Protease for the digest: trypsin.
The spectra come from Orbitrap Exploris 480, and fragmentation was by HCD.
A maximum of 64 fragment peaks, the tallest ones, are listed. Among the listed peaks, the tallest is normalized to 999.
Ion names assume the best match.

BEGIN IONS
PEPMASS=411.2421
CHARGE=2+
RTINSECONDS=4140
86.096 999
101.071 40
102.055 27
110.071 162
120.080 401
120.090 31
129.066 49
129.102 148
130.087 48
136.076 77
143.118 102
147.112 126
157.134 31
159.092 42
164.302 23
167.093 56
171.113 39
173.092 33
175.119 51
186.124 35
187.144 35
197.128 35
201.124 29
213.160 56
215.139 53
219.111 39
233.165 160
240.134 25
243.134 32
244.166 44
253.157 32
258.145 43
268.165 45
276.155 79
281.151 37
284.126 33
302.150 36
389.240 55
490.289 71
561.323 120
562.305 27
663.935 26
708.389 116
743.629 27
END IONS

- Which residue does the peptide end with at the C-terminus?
  Residue: lysine (K).

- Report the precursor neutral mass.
  820.470 Da, where the mass equals 2 times (m/z − 1.00728).

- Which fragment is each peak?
  86.096 -> imm(L/I) | 102.055 -> imm(E) | 120.080 -> imm(F) | 129.102 -> y1-H2O+ | 130.087 -> y1-NH3+ | 147.112 -> y1+ | 173.092 -> int(AT) | 187.144 -> int(TL-CO) | 197.128 -> int(TL-H2O) | 215.139 -> int(TL) | 219.111 -> int(FA) | 233.165 -> a2+ | 243.134 -> int(LE) | 258.145 -> y2-H2O+ | 276.155 -> y2+ | 389.240 -> y3+ | 490.289 -> y4+ | 561.323 -> y5+ | 708.389 -> y6+

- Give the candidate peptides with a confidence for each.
  IFATLEK, 0.99